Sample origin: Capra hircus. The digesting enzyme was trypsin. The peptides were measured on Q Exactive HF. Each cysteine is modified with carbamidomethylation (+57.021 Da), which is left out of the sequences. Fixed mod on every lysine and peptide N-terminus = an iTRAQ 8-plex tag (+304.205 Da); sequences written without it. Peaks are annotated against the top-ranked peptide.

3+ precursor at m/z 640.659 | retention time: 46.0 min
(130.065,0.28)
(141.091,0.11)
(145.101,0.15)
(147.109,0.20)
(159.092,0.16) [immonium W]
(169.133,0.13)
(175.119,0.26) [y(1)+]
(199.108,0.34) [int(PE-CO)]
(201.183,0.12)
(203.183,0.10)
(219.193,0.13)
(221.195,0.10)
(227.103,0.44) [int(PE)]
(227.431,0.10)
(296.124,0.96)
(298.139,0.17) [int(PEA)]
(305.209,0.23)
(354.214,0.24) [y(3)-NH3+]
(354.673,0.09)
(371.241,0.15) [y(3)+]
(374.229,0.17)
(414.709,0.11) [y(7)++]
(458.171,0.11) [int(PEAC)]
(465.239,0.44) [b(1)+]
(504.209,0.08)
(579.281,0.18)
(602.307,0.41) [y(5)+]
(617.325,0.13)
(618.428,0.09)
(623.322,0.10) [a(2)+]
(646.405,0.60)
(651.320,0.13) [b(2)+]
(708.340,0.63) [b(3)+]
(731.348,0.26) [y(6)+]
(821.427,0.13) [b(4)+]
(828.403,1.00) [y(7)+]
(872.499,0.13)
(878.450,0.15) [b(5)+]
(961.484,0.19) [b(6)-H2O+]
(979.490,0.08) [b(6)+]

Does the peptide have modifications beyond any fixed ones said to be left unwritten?
No, there is none to report.

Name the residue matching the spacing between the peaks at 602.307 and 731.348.
With a residue mass of 129.043, glutamate (E) matches the gap of 129.041.

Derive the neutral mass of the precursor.
1918.955 Da, which is the difference m/z − 1.00728 multiplied by 3.

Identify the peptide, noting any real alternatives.
CWGIGTIPEACPVR (very strong, 99%)